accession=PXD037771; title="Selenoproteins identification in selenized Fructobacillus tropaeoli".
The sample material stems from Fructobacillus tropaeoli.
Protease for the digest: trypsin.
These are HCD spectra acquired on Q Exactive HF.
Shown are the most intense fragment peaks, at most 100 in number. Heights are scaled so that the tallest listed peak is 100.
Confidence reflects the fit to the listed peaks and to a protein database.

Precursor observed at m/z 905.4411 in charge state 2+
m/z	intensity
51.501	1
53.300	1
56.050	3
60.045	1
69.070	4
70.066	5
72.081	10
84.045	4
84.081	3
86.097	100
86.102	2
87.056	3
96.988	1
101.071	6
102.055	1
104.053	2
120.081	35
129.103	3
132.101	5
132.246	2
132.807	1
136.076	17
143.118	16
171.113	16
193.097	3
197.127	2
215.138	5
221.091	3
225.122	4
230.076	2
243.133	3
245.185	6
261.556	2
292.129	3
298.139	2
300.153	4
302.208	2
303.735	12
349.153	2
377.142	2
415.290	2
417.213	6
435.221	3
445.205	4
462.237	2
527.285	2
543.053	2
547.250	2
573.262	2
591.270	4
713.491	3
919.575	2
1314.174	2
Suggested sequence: ELGYQPEAMDNFIGLL
How sure: strong, 90%
Chemical formula: C82H124N18O26S
Theoretical neutral mass: 1808.8655 Da
Explained intensity: 79%
Cleavages seen: 7 of 15
Residues the ladder does not order: E1-L2, Y4-Q5, P6-F12
Fragment ions:
m/z 70.066: P immonium
m/z 84.045: E-H2O immonium
m/z 86.097: L/I immonium
m/z 87.056: N immonium
m/z 101.071: Q immonium
m/z 102.055: a1
m/z 104.053: M immonium
m/z 120.081: F immonium
m/z 132.101: y1
m/z 136.076: Y immonium
m/z 143.118: int. LG-CO
m/z 171.113: int. LG
m/z 193.097: int. GY-CO
m/z 215.138: a2
m/z 221.091: int. GY
m/z 225.122: b2-H2O
m/z 230.076: int. DN
m/z 243.133: b2
m/z 245.185: y2
m/z 292.129: int. YQ
m/z 298.139: int. PEA
m/z 300.153: b3
m/z 302.208: y3
m/z 377.142: int. DNF
m/z 415.290: y4
m/z 445.205: b4-H2O
m/z 462.237: int. LGYQ
m/z 573.262: b5-H2O
m/z 591.270: b5